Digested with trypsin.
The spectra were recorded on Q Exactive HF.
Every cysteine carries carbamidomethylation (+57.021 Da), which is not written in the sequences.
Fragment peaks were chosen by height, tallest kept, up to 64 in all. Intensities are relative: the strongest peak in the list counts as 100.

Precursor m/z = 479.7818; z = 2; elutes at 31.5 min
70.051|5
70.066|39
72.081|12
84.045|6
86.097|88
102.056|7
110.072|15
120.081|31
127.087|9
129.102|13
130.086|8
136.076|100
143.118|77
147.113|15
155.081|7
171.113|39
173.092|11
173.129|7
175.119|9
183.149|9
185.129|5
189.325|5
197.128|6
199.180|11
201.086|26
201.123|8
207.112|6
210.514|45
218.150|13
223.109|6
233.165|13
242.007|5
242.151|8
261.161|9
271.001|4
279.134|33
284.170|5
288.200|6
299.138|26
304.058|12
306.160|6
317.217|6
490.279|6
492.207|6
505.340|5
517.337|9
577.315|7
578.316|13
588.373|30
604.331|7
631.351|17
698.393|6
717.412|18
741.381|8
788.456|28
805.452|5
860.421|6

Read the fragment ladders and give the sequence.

Since the precursor at m/z 479.7818 has charge 2+, its neutral mass is 957.549 Da.

Series: y; read from: C-terminus; start: water plus a proton (19.018):
y1 147.113: +128.095 = K
y2 218.150: +71.037 = A
y3 317.217: +99.067 = V
y5 517.337: +200.120 = a gap that may be L/I + S, or T + V (this step gives no order)
y6 588.373: +71.036 = A
y7 717.412: +129.039 = E
y8 788.456: +71.044 = A
From the final y ion to the whole peptide (MH+): 170.10 = a gap that may be A + V, or G + L/I (this step gives no order)

Stepping through the b ions from the N-terminus, beginning from a proton (1.007):
b2 171.113: +170.106 = a gap that may be A + V, or G + L/I (this step gives no order)
b3 242.151: +71.038 = A

Together the steps give (170.106 Da)AEA(200.120 Da)VAK, with each open stretch written as its mass.

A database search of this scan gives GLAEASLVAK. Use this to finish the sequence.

GL weighs 170.106, for the gap of 170.106.
SL weighs 200.116, for the gap of 200.120.
Whole peptide: calculated 957.549 Da, measured 957.549.

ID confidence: very high, 99%
Peak labels: imm L/I 86.097 | a2 143.118 | b2 171.113 | y6 588.373 | y8 788.456 | y7 717.412 | y1 147.113 | y2 218.150 | y1-H2O 129.102 | imm V 72.081 | y5 517.337 | y1-NH3 130.086 | y2-NH3 201.123 | b3 242.151 | imm E 102.056 | y3 317.217 | imm E-H2O 84.045